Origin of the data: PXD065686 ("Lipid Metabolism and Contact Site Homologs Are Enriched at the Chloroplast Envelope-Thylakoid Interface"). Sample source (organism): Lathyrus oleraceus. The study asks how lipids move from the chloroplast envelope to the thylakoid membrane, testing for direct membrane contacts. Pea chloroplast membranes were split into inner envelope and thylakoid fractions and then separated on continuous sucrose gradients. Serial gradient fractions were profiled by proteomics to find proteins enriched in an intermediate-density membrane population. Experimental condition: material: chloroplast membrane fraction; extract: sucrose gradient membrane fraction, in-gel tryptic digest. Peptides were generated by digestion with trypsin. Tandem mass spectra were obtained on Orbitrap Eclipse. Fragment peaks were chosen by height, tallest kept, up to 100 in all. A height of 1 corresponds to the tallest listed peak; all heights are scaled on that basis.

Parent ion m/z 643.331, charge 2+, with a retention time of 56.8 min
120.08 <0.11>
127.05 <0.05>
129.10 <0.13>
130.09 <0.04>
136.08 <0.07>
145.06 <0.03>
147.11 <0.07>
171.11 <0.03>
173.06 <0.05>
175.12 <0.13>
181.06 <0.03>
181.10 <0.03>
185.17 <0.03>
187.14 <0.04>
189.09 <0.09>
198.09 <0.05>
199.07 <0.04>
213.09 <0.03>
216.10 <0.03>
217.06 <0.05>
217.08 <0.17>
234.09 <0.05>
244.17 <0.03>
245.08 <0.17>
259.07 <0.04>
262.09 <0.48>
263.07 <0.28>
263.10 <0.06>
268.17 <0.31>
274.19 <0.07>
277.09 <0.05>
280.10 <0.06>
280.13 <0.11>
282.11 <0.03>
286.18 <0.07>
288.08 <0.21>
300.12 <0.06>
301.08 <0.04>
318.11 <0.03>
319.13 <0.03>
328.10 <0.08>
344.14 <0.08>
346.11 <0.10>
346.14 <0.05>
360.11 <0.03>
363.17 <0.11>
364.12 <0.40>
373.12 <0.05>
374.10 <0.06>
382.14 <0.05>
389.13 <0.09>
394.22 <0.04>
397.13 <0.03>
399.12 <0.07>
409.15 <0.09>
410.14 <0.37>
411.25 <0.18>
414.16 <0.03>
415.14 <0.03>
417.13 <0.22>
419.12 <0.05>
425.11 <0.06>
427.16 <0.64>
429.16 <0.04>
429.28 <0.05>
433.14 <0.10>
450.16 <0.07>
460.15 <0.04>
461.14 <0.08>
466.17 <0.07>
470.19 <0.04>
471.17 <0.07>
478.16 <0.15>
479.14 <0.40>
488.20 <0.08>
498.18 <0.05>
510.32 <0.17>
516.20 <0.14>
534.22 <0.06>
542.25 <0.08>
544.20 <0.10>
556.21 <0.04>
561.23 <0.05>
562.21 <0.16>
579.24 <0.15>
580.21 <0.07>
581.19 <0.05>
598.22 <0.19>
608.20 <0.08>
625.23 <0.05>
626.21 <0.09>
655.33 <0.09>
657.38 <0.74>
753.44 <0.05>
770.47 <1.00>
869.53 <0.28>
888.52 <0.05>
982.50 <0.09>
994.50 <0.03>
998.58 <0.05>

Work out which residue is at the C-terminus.
Arginine, written R.

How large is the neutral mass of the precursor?
By the relation M = (m/z − 1.00728) × 2, M is 1284.647 Da.

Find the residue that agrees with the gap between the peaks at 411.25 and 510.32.
gap=99.07; residue=valine (V); residue mass=99.07

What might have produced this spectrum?
GDDEVIFVHVR
Assignment confidence: 99%
Other contenders: n/a

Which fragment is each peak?
Imm-F (120.08), a(2)+ (145.06), b(2)+ (173.06), y(1)+ (175.12), y(2)+ (274.19), b(3)+ (288.08), int. DEV (344.14), int. DDE (360.11), a(4)+ (389.13), y(3)-NH3+ (394.22), b(4)-H2O+ (399.12), y(3)+ (411.25), b(4)+ (417.13), a(5)+ (488.20), b(5)-H2O+ (498.18), y(4)+ (510.32), b(5)+ (516.20), y(5)+ (657.38), y(6)-NH3+ (753.44), y(6)+ (770.47), y(7)+ (869.53), y(8)+ (998.58)